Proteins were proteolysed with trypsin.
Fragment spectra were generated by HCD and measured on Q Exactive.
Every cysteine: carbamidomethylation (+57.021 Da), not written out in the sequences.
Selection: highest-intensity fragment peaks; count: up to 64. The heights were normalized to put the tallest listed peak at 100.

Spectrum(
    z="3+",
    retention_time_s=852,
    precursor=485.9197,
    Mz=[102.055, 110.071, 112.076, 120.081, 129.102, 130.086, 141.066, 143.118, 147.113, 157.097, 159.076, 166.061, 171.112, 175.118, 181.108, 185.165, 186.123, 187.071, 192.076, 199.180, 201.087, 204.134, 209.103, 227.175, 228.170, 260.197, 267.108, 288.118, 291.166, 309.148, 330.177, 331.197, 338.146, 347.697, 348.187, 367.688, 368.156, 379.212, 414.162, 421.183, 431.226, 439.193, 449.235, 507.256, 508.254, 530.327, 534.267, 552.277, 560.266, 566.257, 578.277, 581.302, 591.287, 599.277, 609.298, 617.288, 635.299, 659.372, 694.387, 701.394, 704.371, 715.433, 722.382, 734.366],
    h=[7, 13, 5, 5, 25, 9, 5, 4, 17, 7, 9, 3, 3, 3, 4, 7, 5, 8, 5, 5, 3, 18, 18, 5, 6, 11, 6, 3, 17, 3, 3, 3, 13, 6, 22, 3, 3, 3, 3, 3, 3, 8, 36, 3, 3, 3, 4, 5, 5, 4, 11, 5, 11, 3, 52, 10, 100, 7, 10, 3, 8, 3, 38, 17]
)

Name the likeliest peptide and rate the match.
AHETLGLVGETGSGK
Chance of being right: 99%

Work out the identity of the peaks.
102.055 = imm. E; 110.071 = imm. H; 129.102 = y1-H2O; 130.086 = y1-NH3; 141.066 = internal-TG-H2O; 143.118 = internal-LG-CO; 147.113 = y1; 157.097 = internal-VG; 159.076 = internal-TG; 171.112 = internal-LG; 181.108 = a2; 186.123 = y2-H2O; 187.071 = internal-GE; 204.134 = y2; 209.103 = b2; 267.108 = internal-HE; 288.118 = internal-GET; 291.166 = y3; 309.148 = y7-H2O 2+; 330.177 = y4-H2O; 338.146 = b3; 348.187 = y4; 367.688 = y8 2+; 368.156 = internal-HET; 421.183 = b4-H2O; 431.226 = y5-H2O; 439.193 = b4; 449.235 = y5; 534.267 = b5-H2O; 552.277 = b5; 560.266 = y6-H2O; 578.277 = y6; 581.302 = a6; 591.287 = b6-H2O; 609.298 = b6; 617.288 = y7-H2O; 635.299 = y7; 694.387 = a7; 704.371 = b7-H2O; 722.382 = b7; 734.366 = y8

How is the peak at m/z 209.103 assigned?
Peak m/z 209.103 -> b2: the first 2 residues (AH), charge 1+.

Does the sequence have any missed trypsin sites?
The peptide contains none.

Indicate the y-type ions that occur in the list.
y1, y2, y3, y4, y5, y6, y7 and y8.

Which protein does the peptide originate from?
Oligopeptide transport ATP-binding protein AppF (COPRO5265_0640, B5Y898, Coprothermobacter proteolyticus), residues 43 to 57.